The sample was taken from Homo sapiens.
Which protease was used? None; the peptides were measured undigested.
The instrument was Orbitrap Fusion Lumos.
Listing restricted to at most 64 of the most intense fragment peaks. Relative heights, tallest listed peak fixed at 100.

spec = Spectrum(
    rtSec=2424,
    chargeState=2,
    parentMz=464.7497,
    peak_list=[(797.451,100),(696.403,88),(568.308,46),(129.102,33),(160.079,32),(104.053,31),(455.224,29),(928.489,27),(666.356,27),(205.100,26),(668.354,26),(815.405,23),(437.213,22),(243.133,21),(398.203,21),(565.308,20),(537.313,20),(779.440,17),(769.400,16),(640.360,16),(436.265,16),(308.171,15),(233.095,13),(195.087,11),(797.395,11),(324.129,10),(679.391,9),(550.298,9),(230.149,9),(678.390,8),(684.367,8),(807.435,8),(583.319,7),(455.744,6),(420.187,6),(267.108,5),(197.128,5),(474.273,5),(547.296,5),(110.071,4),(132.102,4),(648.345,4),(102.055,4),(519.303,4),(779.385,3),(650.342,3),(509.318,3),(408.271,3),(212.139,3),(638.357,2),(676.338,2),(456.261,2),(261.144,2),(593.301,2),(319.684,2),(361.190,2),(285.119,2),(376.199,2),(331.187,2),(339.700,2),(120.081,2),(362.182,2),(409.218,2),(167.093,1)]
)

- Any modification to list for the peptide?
  No, none to report.

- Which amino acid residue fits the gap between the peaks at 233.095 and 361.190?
  A residue mass of 128.095, that of lysine (K), matches the observed gap of 128.095.

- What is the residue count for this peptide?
  It contains 8 residues.

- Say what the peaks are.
  132.102: y1; 261.144: y2; 398.203: y3; 455.224: y4; 568.308: y5; 696.403: y6; 797.451: y7; 233.095: b2; 361.190: b3; 474.273: b4; 668.354: b6; 797.395: b7; 243.133: y2-H2O; 437.213: y4-H2O; 550.298: y5-H2O; 678.390: y6-H2O; 339.700: y6-H2O++; 779.440: y7-H2O; 456.261: b4-H2O; 650.342: b6-H2O; 779.385: b7-H2O; 205.100: a2; 640.360: a6; 769.400: a7; 455.744: precursor-H2O++; 928.489: precursor; 167.093: int(GH-CO); 195.087: int(GH); 212.139: int(TK-H2O); 230.149: int(TK); 267.108: int(HE); 308.171: int(LGH); 324.129: int(GHE); 436.265: int(KLGH); 102.055: imm. E; 104.053: imm. M; 110.071: imm. H

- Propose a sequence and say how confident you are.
  MTKLGHEL
Probability correct: 99%